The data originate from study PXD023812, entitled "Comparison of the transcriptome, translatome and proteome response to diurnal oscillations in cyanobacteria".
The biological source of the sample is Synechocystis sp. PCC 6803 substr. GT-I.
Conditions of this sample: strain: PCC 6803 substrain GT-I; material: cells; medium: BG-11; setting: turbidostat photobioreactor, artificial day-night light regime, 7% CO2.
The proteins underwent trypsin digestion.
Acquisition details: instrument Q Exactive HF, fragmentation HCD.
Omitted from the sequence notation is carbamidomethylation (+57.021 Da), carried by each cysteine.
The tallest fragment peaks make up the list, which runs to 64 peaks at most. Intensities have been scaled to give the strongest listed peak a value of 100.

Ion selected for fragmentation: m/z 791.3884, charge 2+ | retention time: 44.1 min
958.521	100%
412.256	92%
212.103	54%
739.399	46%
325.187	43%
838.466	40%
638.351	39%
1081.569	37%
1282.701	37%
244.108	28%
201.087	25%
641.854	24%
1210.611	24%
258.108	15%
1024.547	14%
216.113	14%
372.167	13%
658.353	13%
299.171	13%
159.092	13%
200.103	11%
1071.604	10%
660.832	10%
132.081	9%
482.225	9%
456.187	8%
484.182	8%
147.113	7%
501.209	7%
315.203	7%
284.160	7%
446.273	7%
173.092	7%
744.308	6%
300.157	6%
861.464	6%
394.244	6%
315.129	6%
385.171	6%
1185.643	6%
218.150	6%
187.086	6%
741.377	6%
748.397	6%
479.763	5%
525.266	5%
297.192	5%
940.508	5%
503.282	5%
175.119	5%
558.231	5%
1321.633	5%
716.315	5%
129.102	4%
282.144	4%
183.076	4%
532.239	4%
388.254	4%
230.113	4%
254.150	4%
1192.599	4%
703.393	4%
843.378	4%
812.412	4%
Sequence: GWQEGWVTPEPPAK
Probability: 0.99
Chemical formula: C74H104N18O21
Calculated monoisotopic mass: 1580.7623 Da
Bonds covered: 11 of 13
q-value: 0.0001
Protein match: NADH-glutamate synthase small subunit (gltD, P72762)
Taxon: Synechocystis sp.
Measured neutral mass: 1580.762 Da
Residues whose order the peaks leave open: G1-W2, P9-E10
Identified fragments:
- y1-H2O+, 129.102
- y1+, 147.113
- imm(W), 159.092
- a2+, 216.113
- y2+, 218.150
- internal-QE-CO, 230.113
- b2+, 244.108
- internal-QE, 258.108
- y3-H2O+, 297.192
- internal-QEG, 315.129
- y3+, 315.203
- b3+, 372.167
- y4-H2O+, 394.244
- y4+, 412.256
- b4-NH3+, 484.182
- b4+, 501.209
- b5+, 558.231
- y6+, 638.351
- y12-H2O++, 660.832
- a6+, 716.315
- y7+, 739.399
- b6+, 744.308
- y8+, 838.466
- b7+, 843.378
- y9+, 1024.547
- y10+, 1081.569
- y11-H2O+, 1192.599
- y11+, 1210.611
- y12-NH3+, 1321.633